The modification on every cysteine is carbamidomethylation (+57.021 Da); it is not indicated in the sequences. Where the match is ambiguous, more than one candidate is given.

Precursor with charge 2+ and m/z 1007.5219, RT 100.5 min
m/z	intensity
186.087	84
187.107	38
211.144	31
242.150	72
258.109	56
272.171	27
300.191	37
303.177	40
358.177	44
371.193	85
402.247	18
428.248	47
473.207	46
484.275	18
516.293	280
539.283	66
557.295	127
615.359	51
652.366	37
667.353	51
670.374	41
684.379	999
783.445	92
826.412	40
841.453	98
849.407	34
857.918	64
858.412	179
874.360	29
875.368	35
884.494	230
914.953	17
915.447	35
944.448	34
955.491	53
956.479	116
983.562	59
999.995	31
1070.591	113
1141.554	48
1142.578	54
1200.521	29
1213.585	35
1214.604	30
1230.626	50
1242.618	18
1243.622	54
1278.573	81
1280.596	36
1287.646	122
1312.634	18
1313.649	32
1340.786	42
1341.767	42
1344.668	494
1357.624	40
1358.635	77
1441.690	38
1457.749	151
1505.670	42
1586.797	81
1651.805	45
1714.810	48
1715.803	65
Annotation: int. AN 186.087, b2+ 187.107, int. LQ 242.150, int. QQ(+0.98) 258.109, b3+ 300.191, y2+ 303.177, int. LQQ(+0.98) 371.193, y3+ 402.247, b4+ 428.248, int. LQQ(+0.98)I 484.275, y4+ 516.293, b5-H2O+ 539.283, b5+ 557.295, b6-H2O+ 652.366, y6-NH3+ 667.353, b6+ 670.374, y6+ 684.379, y7+ 783.445, y16-NH3++ 849.407, y8+ 884.494, b9+ 944.448, y18-NH3++ 955.491, y9+ 983.562, y10+ 1070.591, b12-H2O+ 1213.585, y11+ 1230.626, y12+ 1287.646, b13-NH3+ 1313.649, y13+ 1344.668, y14+ 1457.749, y15+ 1586.797
Top hit: SVLQQ(+0.98)IGGCSVTVPANVQR (confidence 99%)
Elemental formula: C84H144N26O29S
Matched intensity: 69%
Protein: Aminoacyl tRNA synthase complex-interacting multifunctional protein 2 (AIMP2, Q13155)
Location: 283-301
Protein's organism: Homo sapiens
Precursor neutral mass: 2013.029 Da
Residues the ladder does not order: S1-V2, P14-A15, Q18-R19

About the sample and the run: The sample is from Homo sapiens. Sample details: run type: fraction series; material: cell lysate tryptic digest; method: 2D SCX-RP UHPLC-MS/MS, long gradients; fraction: SCX 20 mM salt step. For these spectra the fragmentation method was HCD.